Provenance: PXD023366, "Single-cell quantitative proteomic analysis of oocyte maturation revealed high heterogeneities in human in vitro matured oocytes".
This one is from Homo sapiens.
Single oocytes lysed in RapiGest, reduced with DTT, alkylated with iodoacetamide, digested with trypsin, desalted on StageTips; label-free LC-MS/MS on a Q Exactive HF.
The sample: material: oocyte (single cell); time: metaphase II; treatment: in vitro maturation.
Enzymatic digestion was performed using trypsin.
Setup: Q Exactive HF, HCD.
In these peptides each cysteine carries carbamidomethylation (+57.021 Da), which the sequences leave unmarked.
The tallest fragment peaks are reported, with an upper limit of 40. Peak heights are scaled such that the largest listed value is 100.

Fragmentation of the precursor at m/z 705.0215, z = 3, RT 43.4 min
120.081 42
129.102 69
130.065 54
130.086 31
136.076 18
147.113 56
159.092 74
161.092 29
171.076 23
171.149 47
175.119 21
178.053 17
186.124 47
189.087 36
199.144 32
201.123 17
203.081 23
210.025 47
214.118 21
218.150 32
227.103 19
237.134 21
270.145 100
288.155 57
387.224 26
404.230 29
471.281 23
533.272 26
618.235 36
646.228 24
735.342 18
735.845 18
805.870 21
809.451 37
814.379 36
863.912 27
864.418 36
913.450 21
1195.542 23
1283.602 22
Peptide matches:
1. TSVVVGTWNQEEHIEWAK | 90%
PTMs: none; Monoisotopic mass: 2112.0276 Da; Mass error: +7.1 ppm; Cleavages seen: 10 of 17; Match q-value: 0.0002; Source protein: Endoplasmic reticulum lectin 1 (ERLEC1, Q96DZ1); Protein positions: 374-391; Observed mass: 2112.043 Da
Assignments: b3-H2O 270.145, imm(W) 159.092, y1-H2O 129.102, b3 288.155, y1 147.113, int. VV-CO 171.149, b2 189.087, y13^2 814.379, y14^2 isotope 864.418, int. VV 199.144, y2 218.150, y1-NH3 130.086, a2 161.092, y3 404.230, y14^2 863.912, b4 387.224, y4 533.272, b2-H2O 171.076, y10 1283.602, y15^2 913.450, y13-NH3^2 805.870, y11^2 isotope 735.845, y11^2 735.342, y2-NH3 201.123